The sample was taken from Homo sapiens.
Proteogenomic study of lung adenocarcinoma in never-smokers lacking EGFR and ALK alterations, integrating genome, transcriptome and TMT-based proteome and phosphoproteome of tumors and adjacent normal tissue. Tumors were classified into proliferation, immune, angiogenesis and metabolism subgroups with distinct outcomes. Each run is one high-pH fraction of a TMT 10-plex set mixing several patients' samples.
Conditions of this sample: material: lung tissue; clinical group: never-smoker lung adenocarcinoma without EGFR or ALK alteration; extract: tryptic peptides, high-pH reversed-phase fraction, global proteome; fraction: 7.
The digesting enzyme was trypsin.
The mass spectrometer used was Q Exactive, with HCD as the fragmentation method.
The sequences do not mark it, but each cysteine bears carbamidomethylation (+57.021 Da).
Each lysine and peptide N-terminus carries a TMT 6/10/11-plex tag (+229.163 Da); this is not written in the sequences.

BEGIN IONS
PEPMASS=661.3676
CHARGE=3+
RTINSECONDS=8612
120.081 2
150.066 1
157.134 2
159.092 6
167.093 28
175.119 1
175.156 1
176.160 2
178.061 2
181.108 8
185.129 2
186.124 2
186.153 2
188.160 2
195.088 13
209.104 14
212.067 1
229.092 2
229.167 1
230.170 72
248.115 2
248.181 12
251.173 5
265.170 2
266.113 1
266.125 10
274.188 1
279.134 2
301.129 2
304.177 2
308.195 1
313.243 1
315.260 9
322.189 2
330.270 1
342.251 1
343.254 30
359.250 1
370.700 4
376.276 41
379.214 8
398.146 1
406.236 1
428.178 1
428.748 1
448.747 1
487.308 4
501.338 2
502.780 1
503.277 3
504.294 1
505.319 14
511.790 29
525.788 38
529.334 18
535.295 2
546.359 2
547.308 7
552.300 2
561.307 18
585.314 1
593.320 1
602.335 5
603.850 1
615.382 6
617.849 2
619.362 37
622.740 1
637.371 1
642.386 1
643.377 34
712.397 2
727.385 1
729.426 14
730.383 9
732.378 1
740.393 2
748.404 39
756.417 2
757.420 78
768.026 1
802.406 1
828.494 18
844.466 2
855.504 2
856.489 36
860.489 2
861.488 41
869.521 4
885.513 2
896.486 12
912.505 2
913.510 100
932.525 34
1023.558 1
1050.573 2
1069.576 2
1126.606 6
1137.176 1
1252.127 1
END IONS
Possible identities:
- LWNNVGHALENEK	99%
Mods: only the fixed ones; Share of listed intensity explained: 84%; Bond coverage: 12 of 12; Source protein: Protein O-mannosyl-transferase TMTC3 (TMTC3, Q6ZXV5); Species: Homo sapiens; Measured neutral mass: 1981.081 Da; Order not fixed by the main ion series: none
Identified fragments:
* 376.276 = y1
* 505.319 = y2
* 619.362 = y3
* 748.404 = y4
* 861.488 = y5
* 932.525 = y6
* 1069.576 = y7
* 535.295 = y7++
* 1126.606 = y8
* 727.385 = y11++
* 343.254 = b1
* 529.334 = b2
* 643.377 = b3
* 757.420 = b4
* 856.489 = b5
* 913.510 = b6
* 1050.573 = b7
* 525.788 = b7++
* 561.307 = b8++
* 617.849 = b9++
* 359.250 = y1-NH3
* 487.308 = y2-H2O
* 602.335 = y3-NH3
* 844.466 = y5-NH3
* 740.393 = b4-NH3
* 896.486 = b6-NH3
* 552.300 = b8-H2O++
* 315.260 = a1
* 501.338 = a2
* 615.382 = a3
* 729.426 = a4
* 828.494 = a5
* 885.513 = a6
* 157.134 = int AL-CO
* 167.093 = int GH-CO
* 181.108 = int HA-CO
* 185.129 = int AL
* 195.088 = int GH
* 209.104 = int HA
* 229.092 = int NN
* 266.125 = int GHA
* 301.129 = int WN
* 322.189 = int HAL
* 159.092 = immonium W
* 230.170 = cleaved tag